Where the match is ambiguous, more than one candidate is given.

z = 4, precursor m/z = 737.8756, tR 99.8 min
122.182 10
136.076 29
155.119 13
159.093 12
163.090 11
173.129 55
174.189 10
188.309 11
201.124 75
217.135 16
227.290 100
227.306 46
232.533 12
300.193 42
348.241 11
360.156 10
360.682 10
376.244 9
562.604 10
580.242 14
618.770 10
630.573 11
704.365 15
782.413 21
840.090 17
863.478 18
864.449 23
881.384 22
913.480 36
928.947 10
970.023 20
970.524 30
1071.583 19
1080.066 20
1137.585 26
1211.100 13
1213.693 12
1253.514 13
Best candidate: SLVMPFDGYIVYGVAHQHAGGIGGALYR
Est. probability: 0.90
Modifications: none
Theoretical neutral mass: 2947.4803 Da
Mass error: -2.4 ppm
Backbone bonds with an ion: 11 of 27
Order not fixed by the main ion series: S1-L2, P5-F6, G8-Y9, V11-Y12, G13-V14, A15-Q17, H18-A19, G20-R28
Ions assigned:
122.182 10 ?
136.076 29 Y immonium
155.119 13 ?
159.093 12 ?
163.090 11 ?
173.129 55 a2+
174.189 10 ?
188.309 11 ?
201.124 75 b2+
217.135 16 ?
227.290 100 ?
227.306 46 ?
232.533 12 ?
300.193 42 b3+
348.241 11 ?
360.156 10 int(PFD)
360.682 10 ?
376.244 9 ?
562.604 10 ?
580.242 14 int(PFDGY)
618.770 10 ?
630.573 11 ?
704.365 15 y14++
782.413 21 y16++
840.090 17 y24+++
863.478 18 y9+
864.449 23 ?
881.384 22 ?
913.480 36 y18++
928.947 10 ?
970.023 20 y19++
970.524 30 y19++ iso1
1071.583 19 y11+
1080.066 20 y21++
1137.585 26 y22++
1211.100 13 ?
1213.693 12 ?
1253.514 13 ?

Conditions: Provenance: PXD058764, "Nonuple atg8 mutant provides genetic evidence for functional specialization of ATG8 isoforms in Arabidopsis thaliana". The sample derives from Arabidopsis thaliana. Recorded for this sample: strain: Col-0; material: seedlings, 7-day-old; extract: streptavidin pull-down of biotinylated proteins, on-bead trypsin digest. Protein digestion was performed with trypsin. The fragmentation method was HCD, and the measurements were made on Orbitrap Exploris 480.